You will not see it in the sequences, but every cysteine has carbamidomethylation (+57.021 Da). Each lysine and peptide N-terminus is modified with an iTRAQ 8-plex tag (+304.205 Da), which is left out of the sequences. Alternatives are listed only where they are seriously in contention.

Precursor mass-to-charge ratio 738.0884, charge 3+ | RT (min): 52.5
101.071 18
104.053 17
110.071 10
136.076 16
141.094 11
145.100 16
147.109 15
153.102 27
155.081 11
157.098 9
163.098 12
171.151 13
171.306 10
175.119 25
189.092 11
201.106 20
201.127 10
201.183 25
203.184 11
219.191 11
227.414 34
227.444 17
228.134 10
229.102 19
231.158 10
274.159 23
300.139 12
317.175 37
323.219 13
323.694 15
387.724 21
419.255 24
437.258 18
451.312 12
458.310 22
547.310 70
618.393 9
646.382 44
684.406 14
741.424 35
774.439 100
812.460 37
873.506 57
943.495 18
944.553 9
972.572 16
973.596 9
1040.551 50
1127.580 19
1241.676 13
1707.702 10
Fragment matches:
- 101.071: immonium Q
- 104.053: immonium M
- 155.081: int(GP)
- 175.119: y1
- 201.106: int(PM-CO)
- 228.134: int(QV)
- 229.102: int(PM)
- 300.139: int(PMA)
- 419.255: b1
- 458.310: y4
- 547.310: b2
- 618.393: a3
- 646.382: b3
- 684.406: y6
- 741.424: y7
- 774.439: b4
- 812.460: y8
- 873.506: b5
- 943.495: y9
- 972.572: b6
- 1040.551: y10
- 1127.580: y11
Sequences that fit:
  NQVQVVLSPMAGPEAVLR (probable)
Mods: only the fixed ones | Calculated mass: 2211.2352 Da | Share of listed intensity explained: 59% | Observed mass: 2211.243 Da | Residues the ladder does not order: P13-E14, A15-L17

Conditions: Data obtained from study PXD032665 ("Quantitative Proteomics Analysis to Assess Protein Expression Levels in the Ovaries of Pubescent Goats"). The analysed material came from Capra hircus. Conditions of this sample: strain: Anhui white goat; material: ovary; itraq mix: prepubertal and pubertal ovaries. The digest was prepared with trypsin. MS/MS acquired on Q Exactive HF.